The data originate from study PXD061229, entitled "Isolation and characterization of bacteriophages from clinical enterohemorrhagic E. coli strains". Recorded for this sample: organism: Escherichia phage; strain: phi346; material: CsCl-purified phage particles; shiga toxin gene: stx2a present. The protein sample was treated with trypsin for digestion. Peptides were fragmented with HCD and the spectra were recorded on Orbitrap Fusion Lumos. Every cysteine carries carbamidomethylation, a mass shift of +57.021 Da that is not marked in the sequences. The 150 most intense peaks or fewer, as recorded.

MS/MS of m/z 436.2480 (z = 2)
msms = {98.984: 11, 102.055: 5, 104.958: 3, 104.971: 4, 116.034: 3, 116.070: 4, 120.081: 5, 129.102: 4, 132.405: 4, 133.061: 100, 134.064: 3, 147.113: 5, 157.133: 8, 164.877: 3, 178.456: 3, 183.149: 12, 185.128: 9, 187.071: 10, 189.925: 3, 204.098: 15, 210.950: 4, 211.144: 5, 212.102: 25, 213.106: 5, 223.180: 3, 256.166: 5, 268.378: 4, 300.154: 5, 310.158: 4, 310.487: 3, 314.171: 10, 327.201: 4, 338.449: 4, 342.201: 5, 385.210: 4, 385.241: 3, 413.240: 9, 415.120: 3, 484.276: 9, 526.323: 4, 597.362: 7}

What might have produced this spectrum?
- LAEVLAAAN: very strong

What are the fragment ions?
* 133.061 = y1
* 204.098 = y2
* 185.128 = b2
* 314.171 = b3
* 413.240 = b4
* 526.323 = b5
* 597.362 = b6
* 116.034 = y1-NH3
* 187.071 = y2-NH3
* 157.133 = a2
* 256.166 = internal LAA
* 300.154 = internal AEV
* 327.201 = internal LAAA
* 342.201 = internal EVL
* 102.055 = imm E
* 134.064 = y1 M+1